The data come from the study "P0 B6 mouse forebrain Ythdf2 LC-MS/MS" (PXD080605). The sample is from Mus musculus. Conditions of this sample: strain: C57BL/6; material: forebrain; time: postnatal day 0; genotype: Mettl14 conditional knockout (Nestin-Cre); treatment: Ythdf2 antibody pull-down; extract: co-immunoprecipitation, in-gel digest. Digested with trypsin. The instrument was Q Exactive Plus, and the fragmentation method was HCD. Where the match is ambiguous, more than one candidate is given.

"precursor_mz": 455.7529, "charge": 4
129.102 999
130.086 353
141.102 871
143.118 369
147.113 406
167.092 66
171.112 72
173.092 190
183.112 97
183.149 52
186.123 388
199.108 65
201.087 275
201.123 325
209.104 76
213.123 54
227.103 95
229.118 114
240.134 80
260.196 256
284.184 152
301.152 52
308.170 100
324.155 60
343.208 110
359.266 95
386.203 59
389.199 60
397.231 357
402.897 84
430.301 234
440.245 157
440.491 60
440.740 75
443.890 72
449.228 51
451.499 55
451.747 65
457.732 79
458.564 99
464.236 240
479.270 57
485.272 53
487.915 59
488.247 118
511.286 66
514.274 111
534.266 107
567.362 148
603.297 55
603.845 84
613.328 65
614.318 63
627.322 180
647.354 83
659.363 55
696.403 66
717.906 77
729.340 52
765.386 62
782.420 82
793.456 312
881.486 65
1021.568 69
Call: (cam)-KAEVEGKDLPEHAVLK, 0.70 / K(cam)AEVEGKDLPEHAVLK, 0.20
These differ only in where the modification sits.
Protein: Heterogeneous nuclear ribonucleoprotein U (Hnrnpu, Q8VEK3)
Measured neutral mass: 1818.982 Da
Matched peaks (top candidate):
- 147.113: y1
- 260.196: y2
- 359.266: y3
- 430.301: y4
- 567.362: y5
- 284.184: y5^2
- 696.403: y6
- 793.456: y7
- 397.231: y7^2
- 1021.568: y9
- 511.286: y9^2
- 603.845: y11^2
- 402.897: y11^3
- 717.906: y13^2
- 782.420: y14^2
- 186.123: b1
- 386.203: b3
- 485.272: b4
- 614.318: b5
- 457.732: b8^2
- 514.274: b9^2
- 627.322: b11^2
- 464.236: b12^3
- 487.915: b13^3
- 129.102: y1-H2O
- 130.086: y1-NH3
- 659.363: y12-H2O^2
- 240.134: b2-NH3
- 451.499: p-NH3^4
- 143.118: internal AV-CO
- 171.112: internal AV
- 173.092: internal AE-CO
- 199.108: internal PE-CO
- 201.087: internal AE
- 201.123: internal EV-CO
- 209.104: internal HA
- 227.103: internal PE
- 229.118: internal EV
- 301.152: internal GKD
- 308.170: internal HAV
- 534.266: internal PEHAV
- 647.354: internal PEHAVL
- 451.747: p-NH3^4 isotope